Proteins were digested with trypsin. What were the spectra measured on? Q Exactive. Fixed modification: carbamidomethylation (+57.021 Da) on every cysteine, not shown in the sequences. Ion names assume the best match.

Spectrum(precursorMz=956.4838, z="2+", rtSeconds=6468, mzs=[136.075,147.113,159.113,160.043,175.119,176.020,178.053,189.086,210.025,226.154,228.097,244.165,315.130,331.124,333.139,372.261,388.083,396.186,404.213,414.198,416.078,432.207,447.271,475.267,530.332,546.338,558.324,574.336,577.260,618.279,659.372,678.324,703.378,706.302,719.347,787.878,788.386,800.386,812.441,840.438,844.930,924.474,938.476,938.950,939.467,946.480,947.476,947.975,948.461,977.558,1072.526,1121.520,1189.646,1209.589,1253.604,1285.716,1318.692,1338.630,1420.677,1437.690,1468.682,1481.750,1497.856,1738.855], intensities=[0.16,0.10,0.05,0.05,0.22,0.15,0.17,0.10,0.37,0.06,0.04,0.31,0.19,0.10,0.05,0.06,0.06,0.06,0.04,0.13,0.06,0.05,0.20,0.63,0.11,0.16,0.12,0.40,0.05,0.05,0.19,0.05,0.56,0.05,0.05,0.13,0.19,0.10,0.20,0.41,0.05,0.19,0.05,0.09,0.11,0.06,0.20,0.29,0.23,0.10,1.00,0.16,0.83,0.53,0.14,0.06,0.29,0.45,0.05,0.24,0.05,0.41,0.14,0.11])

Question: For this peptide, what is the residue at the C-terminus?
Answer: Residue: arginine (R).

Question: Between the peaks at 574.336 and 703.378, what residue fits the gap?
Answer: A difference of 129.042 is observed; it matches glutamate (E), residue mass 129.043.

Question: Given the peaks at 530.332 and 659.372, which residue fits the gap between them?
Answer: Gap: 129.040 | Match: glutamate (E) | Residue mass: 129.043

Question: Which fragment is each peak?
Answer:
- 175.119: y1
- 530.332: y4
- 659.372: y5
- 1072.526: y9
- 1209.589: y10
- 1338.630: y11
- 1437.690: y12
- 719.347: y12++
- 787.878: y13++
- 475.267: b4
- 574.336: b5
- 703.378: b6
- 840.438: b7
- 1253.604: b11
- 1420.677: y12-NH3
- 447.271: a4
- 546.338: a5
- 812.441: a7
- 947.476: p-H2O++
- 947.975: p-NH3++
- 788.386: y13++ isotope

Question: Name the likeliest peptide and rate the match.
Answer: [-17.0265]-QLLHVEHPNSDEILER
Confidence: 99%

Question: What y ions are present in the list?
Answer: y1, y4, y5, y9, y10, y11, y12 and y13.

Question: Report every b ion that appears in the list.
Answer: b4, b5, b6, b7 and b11.

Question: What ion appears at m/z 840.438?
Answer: At m/z 840.438 the ion is b7, which denotes the first 7 residues (QLLHVEH), charge 1+.